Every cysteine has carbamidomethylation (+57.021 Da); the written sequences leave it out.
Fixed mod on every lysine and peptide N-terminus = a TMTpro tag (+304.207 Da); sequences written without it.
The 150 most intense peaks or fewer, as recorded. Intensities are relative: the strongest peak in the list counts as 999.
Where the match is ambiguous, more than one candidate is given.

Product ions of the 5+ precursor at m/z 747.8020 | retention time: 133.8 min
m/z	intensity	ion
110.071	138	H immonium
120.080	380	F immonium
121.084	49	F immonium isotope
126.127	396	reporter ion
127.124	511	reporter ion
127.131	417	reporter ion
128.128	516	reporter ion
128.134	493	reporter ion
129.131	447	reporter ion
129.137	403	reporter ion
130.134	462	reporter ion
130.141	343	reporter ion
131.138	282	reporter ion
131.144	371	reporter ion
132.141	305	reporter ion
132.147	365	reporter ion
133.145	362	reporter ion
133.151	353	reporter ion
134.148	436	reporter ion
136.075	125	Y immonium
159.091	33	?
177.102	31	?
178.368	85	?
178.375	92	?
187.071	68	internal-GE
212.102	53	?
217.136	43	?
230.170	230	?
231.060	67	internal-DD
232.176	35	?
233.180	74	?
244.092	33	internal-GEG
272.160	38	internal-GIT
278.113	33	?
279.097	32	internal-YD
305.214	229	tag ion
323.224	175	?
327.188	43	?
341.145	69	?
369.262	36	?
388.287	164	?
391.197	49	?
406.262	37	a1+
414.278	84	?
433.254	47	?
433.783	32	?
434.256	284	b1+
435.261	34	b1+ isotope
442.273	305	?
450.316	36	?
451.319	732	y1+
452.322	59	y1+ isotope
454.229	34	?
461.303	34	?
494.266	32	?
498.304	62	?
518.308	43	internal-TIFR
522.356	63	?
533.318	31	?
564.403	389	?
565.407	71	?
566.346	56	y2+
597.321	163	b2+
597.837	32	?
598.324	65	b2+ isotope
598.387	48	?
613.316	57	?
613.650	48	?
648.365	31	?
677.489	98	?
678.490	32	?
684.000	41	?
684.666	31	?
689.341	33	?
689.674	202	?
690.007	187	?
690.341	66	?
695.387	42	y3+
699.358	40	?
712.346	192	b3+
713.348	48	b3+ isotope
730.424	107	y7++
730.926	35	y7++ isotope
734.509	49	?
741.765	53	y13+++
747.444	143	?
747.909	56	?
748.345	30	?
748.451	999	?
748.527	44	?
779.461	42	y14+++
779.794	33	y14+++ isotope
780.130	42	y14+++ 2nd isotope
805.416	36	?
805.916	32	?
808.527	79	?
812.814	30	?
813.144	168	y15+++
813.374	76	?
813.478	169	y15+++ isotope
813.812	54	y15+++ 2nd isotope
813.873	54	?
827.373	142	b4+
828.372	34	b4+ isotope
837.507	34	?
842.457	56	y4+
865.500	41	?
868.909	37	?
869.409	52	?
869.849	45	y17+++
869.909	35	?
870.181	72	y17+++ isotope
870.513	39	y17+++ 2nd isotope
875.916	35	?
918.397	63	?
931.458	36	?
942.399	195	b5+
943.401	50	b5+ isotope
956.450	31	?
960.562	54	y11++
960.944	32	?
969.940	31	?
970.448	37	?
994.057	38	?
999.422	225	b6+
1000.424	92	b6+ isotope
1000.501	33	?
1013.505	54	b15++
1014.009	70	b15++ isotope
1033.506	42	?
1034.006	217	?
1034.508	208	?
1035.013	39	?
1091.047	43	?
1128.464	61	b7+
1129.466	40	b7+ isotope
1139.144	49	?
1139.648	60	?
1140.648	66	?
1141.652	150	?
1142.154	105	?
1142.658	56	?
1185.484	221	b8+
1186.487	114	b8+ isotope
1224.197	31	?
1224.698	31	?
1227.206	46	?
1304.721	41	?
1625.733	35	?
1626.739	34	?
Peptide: EYDDN[Deamidated]GEGITIFRPLHLANKFEDK (99%)
Modifications: deamidation on N5; Theoretical neutral mass: 3733.9773 Da; Error: -1.0 ppm; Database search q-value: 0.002; Protein match: Protein disulfide-isomerase A3 (Pdia3, P27773); Organism: Mus musculus; Measured neutral mass: 3733.974 Da; Order taken from the database: F12-R13, P14-L15, H16-L17, A18-K20

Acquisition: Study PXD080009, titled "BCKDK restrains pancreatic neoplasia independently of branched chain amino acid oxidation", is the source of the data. Source species: Mus musculus. Sample details: material: pancreas tissue; extract: phosphopeptide enrichment (Fe-NTA). The sample was digested using trypsin. Recorded with HCD fragmentation (instrument: Orbitrap Fusion Lumos).